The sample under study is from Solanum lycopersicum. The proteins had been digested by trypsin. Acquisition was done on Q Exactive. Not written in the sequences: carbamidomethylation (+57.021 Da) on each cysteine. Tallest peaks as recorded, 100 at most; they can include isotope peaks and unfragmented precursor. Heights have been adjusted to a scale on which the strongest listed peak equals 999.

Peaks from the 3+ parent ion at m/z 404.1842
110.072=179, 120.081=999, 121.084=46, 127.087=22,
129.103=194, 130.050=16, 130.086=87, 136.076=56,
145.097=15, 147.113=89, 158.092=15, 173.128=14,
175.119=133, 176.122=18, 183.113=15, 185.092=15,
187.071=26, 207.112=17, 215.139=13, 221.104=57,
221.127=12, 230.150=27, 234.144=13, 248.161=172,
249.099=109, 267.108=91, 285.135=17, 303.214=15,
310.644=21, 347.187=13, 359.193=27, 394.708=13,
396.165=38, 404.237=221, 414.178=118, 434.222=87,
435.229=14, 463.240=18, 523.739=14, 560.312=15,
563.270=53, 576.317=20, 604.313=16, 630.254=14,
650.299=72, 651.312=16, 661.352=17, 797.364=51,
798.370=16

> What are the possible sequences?
FEHFSEGETK
Probability correct: 0.99

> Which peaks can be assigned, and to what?
110.072: immonium H, 120.081: immonium F, 121.084: immonium F iso1, 129.103: y1-H2O+, 130.086: y1-NH3+, 147.113: y1+, 187.071: internal-EG, 230.150: y2-H2O+, 248.161: y2+, 249.099: internal-EH-H2O, 267.108: internal-EH, 285.135: internal-HF, 359.193: y3-H2O+, 396.165: b3-H2O+, 414.178: b3+, 434.222: y4+, 435.229: y4+ iso1, 563.270: y5+, 650.299: y6+, 797.364: y7+, 798.370: y7+ iso1

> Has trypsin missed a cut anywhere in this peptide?
Missed sites: 0.

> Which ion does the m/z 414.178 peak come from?
Ion b3+ is the peak at m/z 414.178: the first 3 residues (FEH), charge 1+.

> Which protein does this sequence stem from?
V-type proton ATPase subunit D (LOC101246756, A0A3Q7F0I2), residues 111 to 120 (other genes whose proteins hold it: 1).